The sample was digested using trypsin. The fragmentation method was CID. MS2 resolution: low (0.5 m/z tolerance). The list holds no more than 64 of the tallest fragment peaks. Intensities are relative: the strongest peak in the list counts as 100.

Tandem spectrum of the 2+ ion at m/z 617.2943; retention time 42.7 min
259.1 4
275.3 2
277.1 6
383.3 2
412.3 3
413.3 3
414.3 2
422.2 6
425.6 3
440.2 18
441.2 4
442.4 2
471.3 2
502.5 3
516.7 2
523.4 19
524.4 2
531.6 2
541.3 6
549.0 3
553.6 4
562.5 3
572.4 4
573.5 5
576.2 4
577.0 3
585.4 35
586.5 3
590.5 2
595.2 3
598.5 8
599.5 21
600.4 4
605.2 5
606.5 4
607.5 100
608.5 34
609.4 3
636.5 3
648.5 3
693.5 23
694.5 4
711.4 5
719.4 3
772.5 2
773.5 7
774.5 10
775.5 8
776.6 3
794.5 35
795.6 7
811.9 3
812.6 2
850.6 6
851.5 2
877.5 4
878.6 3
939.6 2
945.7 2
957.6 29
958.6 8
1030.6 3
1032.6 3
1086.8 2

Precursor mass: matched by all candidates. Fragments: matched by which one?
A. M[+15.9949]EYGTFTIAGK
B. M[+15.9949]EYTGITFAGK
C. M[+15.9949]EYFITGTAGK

Select B (M[+15.9949]EYTGITFAGK).

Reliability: confident
Peak annotations:
b2-H2O: 259.1
y3: 275.3
b2: 277.1
a3: 412.3
b3: 440.2
b3 isotope: 441.2
y5: 523.4
y5 isotope: 524.4
b4: 541.3
y6: 636.5
y7: 693.5
y7 isotope: 694.5
b6: 711.4
y8: 794.5
y8 isotope: 795.6
y9-H2O: 939.6
y9: 957.6
y9 isotope: 958.6
b9: 1030.6